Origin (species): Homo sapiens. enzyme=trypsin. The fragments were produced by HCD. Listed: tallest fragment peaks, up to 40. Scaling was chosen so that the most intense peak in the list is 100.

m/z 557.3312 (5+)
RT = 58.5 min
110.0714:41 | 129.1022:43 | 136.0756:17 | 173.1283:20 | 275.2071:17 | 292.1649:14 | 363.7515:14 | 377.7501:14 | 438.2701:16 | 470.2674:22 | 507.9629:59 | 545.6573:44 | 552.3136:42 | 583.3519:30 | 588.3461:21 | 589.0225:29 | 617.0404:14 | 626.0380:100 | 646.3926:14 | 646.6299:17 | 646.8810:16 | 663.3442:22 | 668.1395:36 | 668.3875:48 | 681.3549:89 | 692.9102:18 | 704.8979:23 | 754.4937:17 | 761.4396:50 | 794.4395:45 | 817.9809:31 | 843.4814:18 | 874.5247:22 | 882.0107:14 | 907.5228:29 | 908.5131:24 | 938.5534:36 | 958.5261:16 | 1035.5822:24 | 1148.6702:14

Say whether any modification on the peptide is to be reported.
No, none to report.

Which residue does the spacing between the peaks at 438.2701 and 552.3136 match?
The observed gap, 114.0435, agrees with the residue mass of asparagine (N), 114.0429.

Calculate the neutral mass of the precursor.
The neutral mass is 2781.620 Da, from (m/z − 1.00728) × 5.

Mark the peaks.
- 275.2071: y2
- 438.2701: y3
- 552.3136: y4
- 681.3549: y5
- 794.4395: y6
- 907.5228: y7
- 1035.5822: y8
- 1148.6702: y9
- 843.4814: y14++
- 958.5261: y16++
- 754.4937: b7
- 377.7501: b7++
- 692.9102: b13++
- 761.4396: b14++
- 507.9629: b14+++
- 817.9809: b15++
- 545.6573: b15+++
- 874.5247: b16++
- 583.3519: b16+++
- 938.5534: b17++
- 626.0380: b17+++
- 129.1022: y1-H2O
- 663.3442: y5-H2O
- 173.1283: a2
- 292.1649: int. YK
- 110.0714: H immonium
- 136.0756: Y immonium

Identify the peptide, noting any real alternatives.
LSGIRKVITESTVHLIQLLENYKK (confidence 99%)

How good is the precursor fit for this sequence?
Compared with the calculated m/z (557.3296), the error amounts to +2.9 ppm.